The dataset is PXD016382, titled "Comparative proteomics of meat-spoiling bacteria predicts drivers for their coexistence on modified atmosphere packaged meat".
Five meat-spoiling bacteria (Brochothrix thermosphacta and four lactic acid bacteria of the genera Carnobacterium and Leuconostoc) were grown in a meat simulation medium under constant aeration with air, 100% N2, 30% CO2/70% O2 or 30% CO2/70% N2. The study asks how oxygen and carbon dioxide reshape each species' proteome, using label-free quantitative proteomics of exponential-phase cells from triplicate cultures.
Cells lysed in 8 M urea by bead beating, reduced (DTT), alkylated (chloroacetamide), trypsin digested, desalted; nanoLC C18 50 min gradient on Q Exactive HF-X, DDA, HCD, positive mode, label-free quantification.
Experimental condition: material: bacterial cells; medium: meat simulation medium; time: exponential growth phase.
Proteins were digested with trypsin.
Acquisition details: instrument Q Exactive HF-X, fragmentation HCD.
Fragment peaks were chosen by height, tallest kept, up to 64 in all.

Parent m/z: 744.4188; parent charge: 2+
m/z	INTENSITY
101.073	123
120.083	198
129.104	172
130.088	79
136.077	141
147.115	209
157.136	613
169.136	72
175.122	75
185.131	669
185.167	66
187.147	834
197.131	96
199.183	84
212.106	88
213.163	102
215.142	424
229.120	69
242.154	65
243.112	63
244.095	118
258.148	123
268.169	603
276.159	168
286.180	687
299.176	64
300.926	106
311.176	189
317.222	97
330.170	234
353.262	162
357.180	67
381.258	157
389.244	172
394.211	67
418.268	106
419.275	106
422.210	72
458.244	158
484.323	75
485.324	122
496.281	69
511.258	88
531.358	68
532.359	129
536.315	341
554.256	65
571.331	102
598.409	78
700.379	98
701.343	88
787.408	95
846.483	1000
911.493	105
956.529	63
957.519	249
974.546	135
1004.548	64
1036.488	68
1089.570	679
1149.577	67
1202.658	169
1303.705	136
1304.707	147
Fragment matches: y7 = 846.483 | int LT-CO = 187.147 | b3 = 286.180 | y9 = 1089.570 | b2 = 185.131 | a2 = 157.136 | b3-H2O = 268.169 | int LT = 215.142 | y4 = 536.315 | y8-NH3 = 957.519 | int TID = 330.170 | y1 = 147.115 | imm. F = 120.083 | int PNV = 311.176 | y1-H2O = 129.104 | y3 = 389.244 | y10 = 1202.658 | y2 = 276.159 | int PNVF = 458.244 | b4-H2O = 381.258 | y11 iso1 = 1304.707 | y11 = 1303.705 | y8 = 974.546 | imm. Q = 101.073 | y2-H2O = 258.148 | int DQ = 244.095 | int PNVFI = 571.331 | y12-NH3 2+ = 700.379 | int LT-H2O = 197.131 | int PN = 212.106 | y1-NH3 = 130.088 | int ID = 229.120 | b5-H2O = 496.281 | int IDQ = 357.180 | y8-H2O = 956.529
Rank 1: ALTIDQPNVFIEK (99%)
Formula: C68H110N16O21
Theoretical neutral mass: 1486.8031 Da
Explained intensity: 79%
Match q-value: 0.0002
Protein: Zinc-type alcohol dehydrogenase-like protein (KII88_06370, A0AB35FZQ7)
Residues: 26-38
Observed mass: 1486.823 Da
Residues whose order the peaks leave open: A1-L2, P7-V9